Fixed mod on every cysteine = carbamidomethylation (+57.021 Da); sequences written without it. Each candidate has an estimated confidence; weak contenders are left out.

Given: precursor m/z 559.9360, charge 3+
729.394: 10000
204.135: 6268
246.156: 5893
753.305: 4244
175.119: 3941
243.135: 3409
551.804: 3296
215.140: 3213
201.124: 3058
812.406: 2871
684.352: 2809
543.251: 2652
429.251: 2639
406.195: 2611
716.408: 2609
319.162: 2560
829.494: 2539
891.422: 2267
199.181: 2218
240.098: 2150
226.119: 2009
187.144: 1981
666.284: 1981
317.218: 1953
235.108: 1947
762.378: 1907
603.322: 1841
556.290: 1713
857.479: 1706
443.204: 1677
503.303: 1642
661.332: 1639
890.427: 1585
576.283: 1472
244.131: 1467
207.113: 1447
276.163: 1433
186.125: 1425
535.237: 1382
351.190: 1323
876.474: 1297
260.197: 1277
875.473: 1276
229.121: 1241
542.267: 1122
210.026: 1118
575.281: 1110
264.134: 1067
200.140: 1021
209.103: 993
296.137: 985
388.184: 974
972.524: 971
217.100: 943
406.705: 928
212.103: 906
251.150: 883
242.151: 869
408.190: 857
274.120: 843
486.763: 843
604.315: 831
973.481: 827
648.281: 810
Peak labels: 186.125: y2-H2O | 204.135: y2 | 207.113: a2 | 217.100: b2-H2O | 235.108: b2 | 296.137: int. SAH | 319.162: y3 | 388.184: y4-H2O | 406.195: y4 | 406.705: b7(2+) | 443.204: b4 | 535.237: y5 | 556.290: b5 | 666.284: y6 | 684.352: b6 | 753.305: y7 | 812.406: b7
Top hit: FSAHIQQLSMESN[+0.9840]GK
Probability: 0.99
Could also be: none
Chemical formula: C71H112N20O25S
Error: +2.0 ppm
Explained intensity: 29%
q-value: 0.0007
Precursor neutral mass: 1676.786 Da
Order taken from the database: F1-S2, A3-H4, G14-K15

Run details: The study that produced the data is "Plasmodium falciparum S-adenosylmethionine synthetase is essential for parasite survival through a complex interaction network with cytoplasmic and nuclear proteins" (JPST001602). Biotin labelling (50 µM); streptavidin bead enrichment; SP3 tryptic digestion; nanoLC on HSS-T3 C18 with a 40-min gradient; Orbitrap Exploris 480 positive-mode DDA Top10; label-free quantification in MaxQuant; three technical replicates. Conditions of this sample: organism: Plasmodium falciparum; strain: NF54; extract: streptavidin pull-down of biotinylated proteins; method: nanoLC-MS/MS Orbitrap Exploris 480 DDA positive mode. The peptides result from digestion with trypsin. Fragmentation was done with HCD.